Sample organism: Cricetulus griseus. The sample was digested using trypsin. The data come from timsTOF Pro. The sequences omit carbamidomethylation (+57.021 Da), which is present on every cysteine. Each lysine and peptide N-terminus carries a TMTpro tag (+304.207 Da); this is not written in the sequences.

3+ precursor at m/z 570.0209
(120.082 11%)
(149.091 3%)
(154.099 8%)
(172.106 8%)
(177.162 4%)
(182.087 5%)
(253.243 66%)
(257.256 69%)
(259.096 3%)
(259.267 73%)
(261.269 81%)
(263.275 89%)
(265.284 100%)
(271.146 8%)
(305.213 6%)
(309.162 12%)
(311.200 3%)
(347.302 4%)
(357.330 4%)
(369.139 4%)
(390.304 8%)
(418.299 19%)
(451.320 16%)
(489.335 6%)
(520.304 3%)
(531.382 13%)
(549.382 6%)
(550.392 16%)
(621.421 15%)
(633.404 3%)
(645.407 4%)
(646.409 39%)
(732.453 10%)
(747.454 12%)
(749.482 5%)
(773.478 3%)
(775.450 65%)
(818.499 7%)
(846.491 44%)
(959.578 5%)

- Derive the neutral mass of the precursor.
  Multiplying (m/z − 1.00728) by 3 gives a neutral mass of 1707.041 Da.

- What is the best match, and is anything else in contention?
  LLDEAIQAVK - 0.99

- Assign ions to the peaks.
  tag ion: 305.213
a(1): 390.304
b(1): 418.299
y(1): 451.320
b(2): 531.382
y(2): 550.392
y(3): 621.421
b(3): 646.409
y(4)-17: 732.453
a(4): 747.454
y(4): 749.482
b(4): 775.450
a(5): 818.499
b(5): 846.491
b(6): 959.578

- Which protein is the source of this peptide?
  Vacuolar protein sorting-associated protein 35 (Vps35, A0A3L7HZ98), residues 15 to 24; number of other genes with the same peptide: 1.

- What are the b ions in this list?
  b1, b2, b3, b4, b5 and b6.

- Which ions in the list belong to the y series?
  y1, y2, y3 and y4.